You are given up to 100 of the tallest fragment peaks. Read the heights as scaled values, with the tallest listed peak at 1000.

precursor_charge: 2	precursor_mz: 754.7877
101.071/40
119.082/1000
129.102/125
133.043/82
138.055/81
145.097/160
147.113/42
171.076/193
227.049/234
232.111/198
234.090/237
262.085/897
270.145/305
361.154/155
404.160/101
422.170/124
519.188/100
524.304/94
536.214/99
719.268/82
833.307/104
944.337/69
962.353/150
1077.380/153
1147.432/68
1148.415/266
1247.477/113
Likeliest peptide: TC[+57.0215]VADENAEN[-17.0265]C[+57.0215]DK, probability 55% / TC[+57.0215]VADEN[-17.0265]AENC[+57.0215]DK, probability 15%
Fragment annotation for the first candidate: 129.102 is y1-H2O; 133.043 is imm C(cam); 147.113 is y1; 234.090 is a2; 262.085 is b2; 361.154 is b3; 404.160 is y3-H2O; 422.170 is y3; 519.188 is y4; 719.268 is y6; 833.307 is y7; 944.337 is y8-H2O; 962.353 is y8; 1077.380 is y9; 1148.415 is y10; 1247.477 is y11

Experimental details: Sample origin: Rattus norvegicus. Sample details: method: nanoLC-MS/MS, data-dependent acquisition, label-free. The digesting enzyme was trypsin.